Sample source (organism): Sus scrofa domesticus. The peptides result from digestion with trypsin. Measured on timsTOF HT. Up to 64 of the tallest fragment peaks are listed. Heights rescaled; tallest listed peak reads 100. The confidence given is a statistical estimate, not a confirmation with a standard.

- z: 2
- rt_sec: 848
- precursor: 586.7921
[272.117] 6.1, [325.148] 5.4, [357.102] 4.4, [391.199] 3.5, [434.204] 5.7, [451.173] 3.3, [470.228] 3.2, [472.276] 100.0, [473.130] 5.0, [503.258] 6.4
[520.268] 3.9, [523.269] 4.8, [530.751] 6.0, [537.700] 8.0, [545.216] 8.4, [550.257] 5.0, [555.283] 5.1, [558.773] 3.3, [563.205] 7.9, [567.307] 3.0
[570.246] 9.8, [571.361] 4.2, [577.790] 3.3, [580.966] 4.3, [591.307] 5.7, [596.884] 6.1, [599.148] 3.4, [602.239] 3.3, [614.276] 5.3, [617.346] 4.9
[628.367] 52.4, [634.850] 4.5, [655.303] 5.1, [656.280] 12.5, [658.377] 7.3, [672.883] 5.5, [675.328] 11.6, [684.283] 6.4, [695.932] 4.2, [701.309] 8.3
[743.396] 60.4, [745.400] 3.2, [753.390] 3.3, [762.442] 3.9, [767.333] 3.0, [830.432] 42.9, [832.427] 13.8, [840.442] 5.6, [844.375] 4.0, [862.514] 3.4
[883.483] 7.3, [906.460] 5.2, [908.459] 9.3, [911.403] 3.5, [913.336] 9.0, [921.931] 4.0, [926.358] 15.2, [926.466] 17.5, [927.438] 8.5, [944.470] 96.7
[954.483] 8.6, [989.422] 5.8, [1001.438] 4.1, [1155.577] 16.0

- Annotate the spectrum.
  [(472.276, "y4"), (628.367, "y6 +GV"), (743.396, "y7 +D"), (830.432, "y8 +S"), (545.216, "b5"), (602.239, "b6 +G"), (701.309, "b7 +V"), (927.438, "y9-H2O"), (325.148, "b3-H2O"), (684.283, "b7-NH3"), (577.790, "precursor-H2O(2+)")]

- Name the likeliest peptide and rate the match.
  NLDSDGVPVEK - 99%

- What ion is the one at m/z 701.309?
  Ion b7 is the peak at m/z 701.309: the first 7 residues (NLDSDGV), charge 1+.

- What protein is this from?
  interstitial collagenase (MMP3, A0A8D2BLV2), residues 43 to 53.

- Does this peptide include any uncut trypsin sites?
  The peptide contains none.

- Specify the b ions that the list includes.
  b5, b6 and b7.